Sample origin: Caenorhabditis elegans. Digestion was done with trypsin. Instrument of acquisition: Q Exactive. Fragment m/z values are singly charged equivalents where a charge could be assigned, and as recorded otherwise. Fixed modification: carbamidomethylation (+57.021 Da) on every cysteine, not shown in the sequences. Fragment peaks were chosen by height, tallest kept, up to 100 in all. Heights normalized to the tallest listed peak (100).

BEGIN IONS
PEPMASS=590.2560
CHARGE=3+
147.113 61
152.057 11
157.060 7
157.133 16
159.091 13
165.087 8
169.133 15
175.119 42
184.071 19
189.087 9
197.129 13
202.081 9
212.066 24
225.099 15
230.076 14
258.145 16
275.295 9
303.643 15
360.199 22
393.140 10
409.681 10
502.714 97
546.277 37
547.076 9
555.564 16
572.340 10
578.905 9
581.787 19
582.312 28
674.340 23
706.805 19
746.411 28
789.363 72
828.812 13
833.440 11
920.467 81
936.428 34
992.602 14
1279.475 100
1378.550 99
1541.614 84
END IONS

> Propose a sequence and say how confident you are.
NNQHDSHFDQWGQR
Match confidence: confident
Also possible: n/a

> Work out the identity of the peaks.
m/z 175.119: y1
m/z 360.199: y3
m/z 546.277: y4
m/z 674.340: y5
m/z 789.363: y6
m/z 936.428: y7
m/z 706.805: y11^2
m/z 212.066: b2-NH3
m/z 159.091: immonium W

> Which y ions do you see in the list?
y1, y3, y4, y5, y6, y7 and y11.

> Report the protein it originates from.
Nucleolar protein dao-5 (dao-5, Q9XVS4), residues 914 to 927.